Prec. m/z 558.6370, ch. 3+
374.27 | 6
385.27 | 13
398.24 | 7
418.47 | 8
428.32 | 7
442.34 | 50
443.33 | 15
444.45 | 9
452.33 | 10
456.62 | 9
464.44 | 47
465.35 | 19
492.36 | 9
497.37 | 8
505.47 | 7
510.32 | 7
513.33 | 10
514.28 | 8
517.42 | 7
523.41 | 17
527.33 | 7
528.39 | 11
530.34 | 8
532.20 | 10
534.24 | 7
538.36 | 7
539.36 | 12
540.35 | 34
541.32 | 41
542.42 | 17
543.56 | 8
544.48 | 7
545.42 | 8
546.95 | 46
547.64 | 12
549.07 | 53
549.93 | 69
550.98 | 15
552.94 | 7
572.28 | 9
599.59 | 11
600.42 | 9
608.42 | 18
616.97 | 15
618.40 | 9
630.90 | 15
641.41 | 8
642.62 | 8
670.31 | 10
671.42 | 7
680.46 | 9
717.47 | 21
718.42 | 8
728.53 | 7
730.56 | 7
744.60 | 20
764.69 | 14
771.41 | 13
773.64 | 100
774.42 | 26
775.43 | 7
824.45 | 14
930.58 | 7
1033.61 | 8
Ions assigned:
ion	m/z
y4	442.34
y4 isotope	443.33
b8++	452.33
b5	513.33
y9++	517.42
y5-H2O	538.36
y5-NH3	539.36
b11++	616.97
y11++	630.90
b6	641.41
y6	670.31
y12++	680.46
y7	771.41
y14++	773.64
y9	1033.61
Proposed peptides:
* KGEVVKFDTNNPIGR, 99%
PTMs: none | Precursor error: -0.3 ppm | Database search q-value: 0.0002 | Order taken from the database: G2-E3, F7-D8, P12-R15

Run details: Organism(s): Magallana gigas. Sample conditions: material: gill mitochondria; extract: phosphoprotein-enriched mitochondrial proteins. Proteolytic enzyme: trypsin. MS2 resolution: low (0.5 m/z tolerance).